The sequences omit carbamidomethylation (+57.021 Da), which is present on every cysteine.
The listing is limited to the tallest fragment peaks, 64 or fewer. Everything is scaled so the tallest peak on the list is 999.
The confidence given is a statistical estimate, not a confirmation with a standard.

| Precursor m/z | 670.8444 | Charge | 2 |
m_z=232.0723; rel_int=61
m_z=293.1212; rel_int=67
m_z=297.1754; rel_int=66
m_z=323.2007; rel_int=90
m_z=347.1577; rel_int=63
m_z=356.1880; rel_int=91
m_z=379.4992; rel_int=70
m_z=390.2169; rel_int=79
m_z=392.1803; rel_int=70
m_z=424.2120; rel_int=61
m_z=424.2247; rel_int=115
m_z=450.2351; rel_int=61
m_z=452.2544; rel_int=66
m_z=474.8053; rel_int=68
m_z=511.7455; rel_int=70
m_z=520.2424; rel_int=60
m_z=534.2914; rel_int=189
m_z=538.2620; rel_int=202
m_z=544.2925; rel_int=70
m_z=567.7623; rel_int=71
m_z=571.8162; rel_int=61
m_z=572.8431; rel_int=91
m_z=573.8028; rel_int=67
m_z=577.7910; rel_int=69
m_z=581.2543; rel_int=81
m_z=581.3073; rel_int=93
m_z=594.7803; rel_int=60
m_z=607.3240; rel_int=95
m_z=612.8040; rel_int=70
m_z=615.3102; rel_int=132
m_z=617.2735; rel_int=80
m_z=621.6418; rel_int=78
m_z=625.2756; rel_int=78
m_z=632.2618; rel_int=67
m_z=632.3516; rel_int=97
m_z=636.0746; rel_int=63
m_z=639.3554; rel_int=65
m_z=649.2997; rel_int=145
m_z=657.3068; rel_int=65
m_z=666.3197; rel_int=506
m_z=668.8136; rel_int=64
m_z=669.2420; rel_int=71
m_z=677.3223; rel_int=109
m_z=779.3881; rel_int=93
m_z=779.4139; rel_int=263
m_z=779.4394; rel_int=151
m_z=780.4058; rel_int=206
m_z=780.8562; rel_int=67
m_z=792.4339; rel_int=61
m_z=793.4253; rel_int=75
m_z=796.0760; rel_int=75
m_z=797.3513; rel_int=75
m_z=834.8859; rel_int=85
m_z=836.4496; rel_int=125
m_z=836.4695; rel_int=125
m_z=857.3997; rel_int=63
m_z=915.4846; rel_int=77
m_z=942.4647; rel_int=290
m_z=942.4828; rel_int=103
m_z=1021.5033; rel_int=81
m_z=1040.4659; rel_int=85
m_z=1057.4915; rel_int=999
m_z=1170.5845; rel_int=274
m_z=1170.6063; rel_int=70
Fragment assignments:
ion	m/z
y3	424.22
y4	538.26
y5	666.32
y6	779.41
y7	942.46
y8	1057.49
y9	1170.58
y5-NH3	649.30
y8-NH3	1040.47
y8-H2O^2+	520.24
internal IDY	392.18
Ranking:
1) GLIDYLQNYNK	0.99
Calculated mass: 1339.6772 Da; Intensity explained: 40%; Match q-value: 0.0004; Order taken from the database: G1-L2, Y9-K11

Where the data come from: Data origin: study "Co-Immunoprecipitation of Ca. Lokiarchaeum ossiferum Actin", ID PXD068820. The sample is from Candidatus Lokiarchaeum ossiferum. Conditions of this sample: material: formaldehyde-crosslinked cell lysate; treatment: IgG beads (control); extract: immunoprecipitation, on-bead digest. Proteins were cut into peptides with trypsin. Instrument for these spectra: timsTOF HT.